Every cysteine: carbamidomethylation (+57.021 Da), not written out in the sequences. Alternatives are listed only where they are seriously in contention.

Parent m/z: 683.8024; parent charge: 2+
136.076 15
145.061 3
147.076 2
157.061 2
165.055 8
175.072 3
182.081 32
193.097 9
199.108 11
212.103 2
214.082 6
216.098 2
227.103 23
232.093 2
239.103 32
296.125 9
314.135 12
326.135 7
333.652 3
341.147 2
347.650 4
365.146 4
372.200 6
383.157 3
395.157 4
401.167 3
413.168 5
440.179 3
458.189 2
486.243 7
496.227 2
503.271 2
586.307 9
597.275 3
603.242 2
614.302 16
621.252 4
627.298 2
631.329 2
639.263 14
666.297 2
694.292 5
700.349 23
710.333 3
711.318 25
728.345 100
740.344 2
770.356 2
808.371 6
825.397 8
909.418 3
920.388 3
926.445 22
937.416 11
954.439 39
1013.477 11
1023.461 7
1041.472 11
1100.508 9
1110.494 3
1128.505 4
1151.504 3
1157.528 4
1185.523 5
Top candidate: TNRNQNPESSGY, confident, 99%
PTMs: none | Chemical formula: C54H83N19O23 | Precursor mass error: -0.5 ppm | Explained intensity: 89% | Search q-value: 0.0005 | Source protein: Store-operated calcium entry-associated regulatory factor (CELE_T06D8.9, Q22254) | Residues: 170-181 | Stretches of unproven order: T1-N2
Explained peaks: 182.081 (y1) | 239.103 (y2) | 326.135 (y3) | 413.168 (y4) | 639.263 (y6) | 1151.504 (y10) | 216.098 (b2) | 372.200 (b3) | 486.243 (b4) | 614.302 (b5) | 728.345 (b6) | 825.397 (b7) | 954.439 (b8) | 1041.472 (b9) | 1128.505 (b10) | 1185.523 (b11) | 395.157 (y4-H2O) | 621.252 (y6-H2O) | 597.275 (b5-NH3) | 710.333 (b6-H2O) | 711.318 (b6-NH3) | 808.371 (b7-NH3) | 937.416 (b8-NH3) | 1023.461 (b9-H2O) | 1110.494 (b10-H2O) | 586.307 (a5) | 700.349 (a6) | 926.445 (a8) | 1013.477 (a9) | 1100.508 (a10) | 1157.528 (a11) | 145.061 (int. SG) | 147.076 (int. SS-CO) | 157.061 (int. SS-H2O) | 175.072 (int. SS) | 199.108 (int. PE-CO) | 212.103 (int. NP) | 214.082 (int. SSG-H2O) | 227.103 (int. PE) | 232.093 (int. SSG) | 296.125 (int. PES-H2O) | 314.135 (int. PES) | 341.147 (int. NPE) | 401.167 (int. PESS) | 458.189 (int. PESSG) | 136.076 (imm Y)

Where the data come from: The sample is from Caenorhabditis elegans. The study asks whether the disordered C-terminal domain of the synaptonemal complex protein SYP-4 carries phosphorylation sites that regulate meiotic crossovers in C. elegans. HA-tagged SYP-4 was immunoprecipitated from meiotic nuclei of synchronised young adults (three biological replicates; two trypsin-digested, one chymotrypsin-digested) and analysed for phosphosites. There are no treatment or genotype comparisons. Meiotic nuclei isolated from young adults; anti-HA immunoprecipitation of SYP-4::HA, SDS-PAGE, in-gel trypsin or chymotrypsin digestion; nanoLC C18 (HSS T3) coupled to Orbitrap Fusion Lumos, positive mode, data-dependent MS/MS; Mascot search with phospho (STY). Experimental condition: strain: syp-4::ha(ie29); gfp::cosa-1(meIs8); genotype: HA-tagged SYP-4, GFP-tagged COSA-1; material: meiotic nuclei from germline; time: young adult (48 hours after L1); medium: peptone-enriched nematode growth medium with E. coli OP50; treatment: bait: anti-HA antibody (SYP-4::HA); extract: anti-HA immunoprecipitation, in-gel digestion. Protein digestion was performed with chymotrypsin.